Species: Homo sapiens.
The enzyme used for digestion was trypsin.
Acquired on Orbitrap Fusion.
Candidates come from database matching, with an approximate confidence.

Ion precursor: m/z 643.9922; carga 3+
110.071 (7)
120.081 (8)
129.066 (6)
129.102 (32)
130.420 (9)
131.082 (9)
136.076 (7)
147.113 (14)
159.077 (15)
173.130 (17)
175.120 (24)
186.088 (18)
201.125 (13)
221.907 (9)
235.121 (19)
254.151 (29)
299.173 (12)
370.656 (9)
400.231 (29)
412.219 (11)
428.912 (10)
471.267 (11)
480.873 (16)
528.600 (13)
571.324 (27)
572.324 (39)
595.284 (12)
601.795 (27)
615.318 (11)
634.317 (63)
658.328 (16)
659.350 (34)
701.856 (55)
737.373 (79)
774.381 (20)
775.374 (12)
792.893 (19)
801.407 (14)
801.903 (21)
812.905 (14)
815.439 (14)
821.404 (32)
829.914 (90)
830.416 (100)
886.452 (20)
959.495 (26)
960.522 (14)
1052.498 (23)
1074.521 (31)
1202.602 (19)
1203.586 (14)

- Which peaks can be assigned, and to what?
  175.120 is y1 +R, 400.231 is y3 +PQ, 471.267 is y4 +A, 572.324 is y5 +T, 659.350 is y6 +S, 774.381 is y7 +D, 959.495 is y9 +GK, 1074.521 is y10 +N[Deamidated], 601.795 is y11^2+ +Q, 658.328 is y12^2+ +I, 701.856 is y13^2+ +S, 737.373 is y14^2+ +A, 801.407 is y15^2+ +Q, 829.914 is y16^2+ +G, 886.452 is y17^2+ +L, 159.077 is b2 +AS, 615.318 is b7, 792.893 is y15-17^2+, 821.404 is y16-17^2+, 254.151 is b3-18, 131.082 is a2, 173.130 is SL-28 internal, 186.088 is GQ internal, 201.125 is SL internal, 299.173 is LGQ internal, 801.903 is y15^2+ 13C, 830.416 is y16^2+ 13C

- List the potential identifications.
  ASLGQASIQN[Deamidated]GKDSTAPQR
Confidence: 99%

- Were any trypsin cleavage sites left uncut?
  n = 1; after K12.

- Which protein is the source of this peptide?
  Isoform 2 of Serine/threonine-protein kinase MARK2 (MARK2, Q7KZI7-2), residues 459 to 477 (other genes whose proteins hold it: 1).

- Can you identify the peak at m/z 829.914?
  Peak at m/z 829.914, assigned y16^2+: the last 16 residues (GQASIQNGKDSTAPQR), charge 2+.

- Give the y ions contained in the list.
  y1, y3, y4, y5, y6, y7, y9, y10, y11, y12, y13, y14, y15, y16 and y17.